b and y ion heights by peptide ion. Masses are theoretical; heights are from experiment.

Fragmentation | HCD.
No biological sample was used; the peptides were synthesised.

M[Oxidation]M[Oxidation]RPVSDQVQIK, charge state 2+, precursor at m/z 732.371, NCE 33
147.113 741 y1+, 260.197 754 y2+, 295.078 48 b2+, 388.255 320 y3+, 425.183 101 b7++,
451.179 120 b3+, 487.324 123 y4+, 489.213 999 b8++, 538.747 375 b9++, 585.336 64 y10++,
602.776 233 b10++, 615.382 294 y5+, 647.300 168 b5+, 734.332 81 b6+, 817.441 106 y7+,
849.359 330 b7+, 977.418 382 b8+, 1013.563 360 y9+, 1076.486 694 b9+, 1204.545 434 b10+,
1317.629 100 b11+

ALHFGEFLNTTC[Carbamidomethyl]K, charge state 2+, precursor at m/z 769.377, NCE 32
147.113 107 y1+, 185.128 21 b2+, 307.143 363 y2+, 322.187 999 b3+, 401.698 5 b7++,
408.191 163 y3+, 458.240 8 b8++, 469.256 123 b4+, 506.742 12 y8++, 509.239 141 y4+,
526.277 43 b5+, 565.785 9 b10++, 608.787 8 y10++, 616.309 4 b11++, 623.282 184 y5+,
655.320 99 b6+, 677.316 601 y11++, 733.858 28 y12++, 736.366 100 y6+, 802.388 85 b7+,
883.434 112 y7+, 915.472 60 b8+, 1012.477 66 y8+, 1029.515 54 b9+, 1069.498 433 y9+,
1130.563 13 b10+, 1216.567 411 y10+, 1231.611 6 b11+, 1353.626 38 y11+, 1391.641 5 b12+

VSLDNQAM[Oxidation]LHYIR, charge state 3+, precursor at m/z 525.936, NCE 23
175.119 23 y1+, 187.108 239 b2+, 288.203 19 y2+, 351.208 5 y5++, 415.219 32 b4+,
424.726 15 y6++, 451.266 35 y3+, 460.245 84 y7++, 524.274 40 y8++, 529.262 5 b5+,
581.295 242 y9++, 588.325 43 y4+, 638.809 631 y10++, 695.351 958 y11++, 701.409 21 y5+,
738.867 999 y12++, 848.445 22 y6+, 919.482 34 y7+, 1047.540 4 y8+

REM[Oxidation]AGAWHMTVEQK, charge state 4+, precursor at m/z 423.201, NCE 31
147.113 458 y1+, 217.097 932 b3++, 275.171 185 y2+, 286.151 899 b2+, 404.214 83 y3+,
433.186 999 b3+, 436.718 443 y7++, 478.214 65 b8++, 503.282 81 y4+, 504.223 61 b4+,
529.758 197 y8++, 561.245 55 b5+, 565.277 165 y9++, 593.787 375 y10++, 604.330 418 y5+,
629.306 62 y11++, 735.371 483 y6+, 872.429 259 y7+

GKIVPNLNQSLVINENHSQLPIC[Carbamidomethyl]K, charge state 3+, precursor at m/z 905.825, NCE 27
147.113 67 y1+, 186.124 221 b2+, 299.208 181 b3+, 307.143 195 y2+, 398.276 542 b4+,
517.280 313 y4+, 582.840 39 b11++, 630.364 40 y5+, 776.401 59 y13++, 845.455 95 y7+,
876.459 43 y15++, 982.514 48 y8+, 1054.052 92 y18++, 1100.098 135 b20++, 1159.600 999 y20++,
1205.166 73 b22++, 1209.134 56 y21++, 1265.676 43 y22++, 1339.642 93 y11+, 1376.826 45 b13+,
1452.726 103 y12+

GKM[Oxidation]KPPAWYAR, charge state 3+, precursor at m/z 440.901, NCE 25
175.119 69 y1+, 186.124 414 b2+, 205.113 22 y3++, 231.131 8 b4++, 246.156 112 y2+,
279.657 145 b5++, 298.153 73 y4++, 328.183 107 b6++, 333.159 51 b3+, 363.702 234 b7++,
382.198 101 y6++, 409.219 531 y3+, 430.724 999 y7++, 456.742 127 b8++, 461.254 87 b4+,
494.772 219 y8++, 538.273 23 b9++, 558.307 54 b5+, 568.289 827 y9++, 573.792 20 b10++,
595.299 631 y4+, 632.337 5 y10++, 666.336 263 y5+, 726.397 56 b7+, 763.389 265 y6+,
860.441 546 y7+, 912.476 8 b8+, 988.536 5 y8+

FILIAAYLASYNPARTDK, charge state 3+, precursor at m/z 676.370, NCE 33
147.113 94 y1+, 261.160 999 b2+, 262.140 18 y2+, 344.193 23 y6++, 363.187 57 y3+,
374.244 303 b3+, 401.214 24 y7++, 482.746 11 y8++, 519.289 45 y4+, 526.262 31 y9++,
561.781 96 y10++, 590.326 29 y5+, 618.323 120 y11++, 687.378 420 y6+, 699.854 137 y12++,
735.373 197 y13++, 770.891 408 y14++, 792.465 10 b7+, 801.421 252 y7+, 827.433 245 y15++,
883.975 320 y16++, 940.517 19 y17++, 940.999 8 b17++, 964.485 220 y8+, 1051.517 495 y9+,
1122.554 590 y10+, 1235.638 253 y11+, 1398.701 120 y12+, 1469.738 41 y13+, 1540.775 54 y14+

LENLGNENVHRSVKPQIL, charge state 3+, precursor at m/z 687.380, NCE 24
132.102 148 y1+, 243.134 439 b2+, 357.177 373 b3+, 470.297 118 y4+, 539.330 71 y9++,
638.823 36 b11++, 645.886 59 y11++, 767.428 149 y13++, 795.939 999 y14++, 844.447 93 b15++,
852.481 264 y15++, 908.477 131 b16++, 909.503 772 y16++, 965.019 300 b17++, 974.024 142 y17++

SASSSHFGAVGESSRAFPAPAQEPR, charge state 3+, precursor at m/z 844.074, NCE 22
175.119 86 y1+, 272.172 533 y2+, 333.140 73 b4+, 557.231 244 b6+, 707.365 198 y13++,
759.850 170 b16++, 800.397 359 y15++, 833.384 819 b17++, 849.932 327 y16++, 865.453 397 y8+,
885.450 132 y17++, 913.961 999 y18++, 931.427 128 b10+, 987.495 611 y19++, 1056.025 234 y20++,
1099.541 226 y21++, 1130.025 403 b23++

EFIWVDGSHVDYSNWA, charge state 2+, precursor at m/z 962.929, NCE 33
276.134 308 y2+, 277.118 999 b2+, 390.202 278 b3+, 496.217 208 y8++, 576.282 149 b4+,
1170.558 70 b10+, 1285.585 75 b11+, 1448.648 60 b12+, 1649.723 69 b14+